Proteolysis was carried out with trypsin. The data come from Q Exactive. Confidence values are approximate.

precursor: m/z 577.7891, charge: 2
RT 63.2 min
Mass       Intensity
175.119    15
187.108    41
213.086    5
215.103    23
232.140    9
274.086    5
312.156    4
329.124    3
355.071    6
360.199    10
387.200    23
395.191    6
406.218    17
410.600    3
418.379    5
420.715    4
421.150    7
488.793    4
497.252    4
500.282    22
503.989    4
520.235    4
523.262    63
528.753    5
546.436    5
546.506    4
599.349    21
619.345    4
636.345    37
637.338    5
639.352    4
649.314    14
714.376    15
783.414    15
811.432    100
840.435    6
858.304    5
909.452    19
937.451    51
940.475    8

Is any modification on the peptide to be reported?
No, nothing to report.

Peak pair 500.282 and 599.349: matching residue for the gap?
It works out to 99.067, which fits valine (V) (residue mass 99.068).

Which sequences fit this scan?
DVEPDVLPDR [99%]

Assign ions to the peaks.
y1 175.119; a2 187.108; int. PD 213.086; b2 215.103; int. PDV 312.156; y3 387.200; y7²⁺ 406.218; y4 500.282; y5 599.349; y6 714.376; y7 811.432; y8 940.475

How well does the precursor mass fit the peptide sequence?
Expected m/z 577.7880; deviation +1.8 ppm.

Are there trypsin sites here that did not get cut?
It has none.

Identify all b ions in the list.
b2.

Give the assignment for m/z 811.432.
Identity of m/z 811.432: y7 - the last 7 residues (PDVLPDR), charge 1+.